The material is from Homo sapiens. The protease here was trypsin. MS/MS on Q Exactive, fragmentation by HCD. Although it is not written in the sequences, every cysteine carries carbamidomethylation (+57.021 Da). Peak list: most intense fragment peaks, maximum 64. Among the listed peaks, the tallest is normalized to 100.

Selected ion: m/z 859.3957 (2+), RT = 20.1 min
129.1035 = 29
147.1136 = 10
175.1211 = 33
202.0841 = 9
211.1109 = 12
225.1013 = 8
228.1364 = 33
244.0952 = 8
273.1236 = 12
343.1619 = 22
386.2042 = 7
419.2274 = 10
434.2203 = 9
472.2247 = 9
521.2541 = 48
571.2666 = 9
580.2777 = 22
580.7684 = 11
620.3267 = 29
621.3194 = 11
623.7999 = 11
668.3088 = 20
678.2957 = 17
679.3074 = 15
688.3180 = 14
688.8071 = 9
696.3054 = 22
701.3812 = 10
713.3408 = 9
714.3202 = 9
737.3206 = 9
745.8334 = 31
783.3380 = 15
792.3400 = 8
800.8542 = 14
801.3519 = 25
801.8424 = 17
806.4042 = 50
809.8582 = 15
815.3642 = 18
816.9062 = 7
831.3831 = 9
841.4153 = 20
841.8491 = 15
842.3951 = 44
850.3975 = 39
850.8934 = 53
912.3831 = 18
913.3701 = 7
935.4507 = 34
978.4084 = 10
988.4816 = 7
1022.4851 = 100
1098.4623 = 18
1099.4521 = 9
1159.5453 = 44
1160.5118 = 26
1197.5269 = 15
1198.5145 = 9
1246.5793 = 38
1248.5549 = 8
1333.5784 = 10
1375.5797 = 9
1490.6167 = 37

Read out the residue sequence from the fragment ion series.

The precursor has m/z 859.3957 and charge 2+, which gives a neutral mass of 1716.777 Da.

Take water plus a proton (19.018) as the start and read the y series from the C-terminus:
y1 175.1211: +156.1033 = R
y3 434.2203: +259.0992 = a gap that may be C(+57.02) + V, or M + Q (this step gives no order)
y4 521.2541: +87.0338 = S
y5 620.3267: +99.0726 = V
y6 806.4042: +186.0775 = W
y7 935.4507: +129.0465 = E
y8 1022.4851: +87.0344 = S
y9 1159.5453: +137.0602 = H
y10 1246.5793: +87.0340 = S
From the final y ion to the whole peptide (MH+): 471.20 = residues not identified by this step

The b series goes from the N-terminus, and its starting value is a proton (1.007):
b2 228.1364: +227.1291 = a gap that may be A + R, or L/I + N, or Q + V (this step gives no order)
b3 343.1619: +115.0255 = D
b ion 696.3054: +353.1435 = residues not identified by this step
b ion 783.3380: +87.0326 = S
b ion 912.3831: +129.0451 = E
b ion 1098.4623: +186.0792 = W
b ion 1197.5269: +99.0646 = V

From b 343.1619, y 1246.5793 and the neutral mass: 129.05 = E

Sequence with mass gaps: (227.1291 Da)DESHSEWVS(259.0992 Da)R.

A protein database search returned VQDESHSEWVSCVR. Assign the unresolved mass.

Gap 227.1291 -> VQ (227.127)
Gap 259.0992 -> C(cam)V (259.099)
The whole peptide comes to 1716.753 Da, against 1716.777 measured.

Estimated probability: 99%
Fragment annotation: y8 at 1022.4851 | parent-NH3++ at 850.8934 | y6 at 806.4042 | y4 at 521.2541 | y9 at 1159.5453 | parent-H2O++ at 850.3975 | y10 at 1246.5793 | y7 at 935.4507 | b2 at 228.1364 | y1 at 175.1211 | y12++ at 745.8334 | y5 at 620.3267 | y13-NH3++ at 801.3519 | b6 at 696.3054 | b3 at 343.1619 | y9++ at 580.2777 | a6 at 668.3088 | b8 at 912.3831 | b9 at 1098.4623 | b6-H2O at 678.2957 | y13++ at 809.8582 | y11-H2O++ at 679.3074 | b7 at 783.3380 | b10 at 1197.5269 | y11++ at 688.3180 | y13-H2O++ at 800.8542 | b2-NH3 at 211.1109 | y10++ at 623.7999 | y3 at 434.2203 | y12-NH3++ at 737.3206 | y9-H2O++ at 571.2666 | QD internal at 244.0952 | SH internal at 225.1013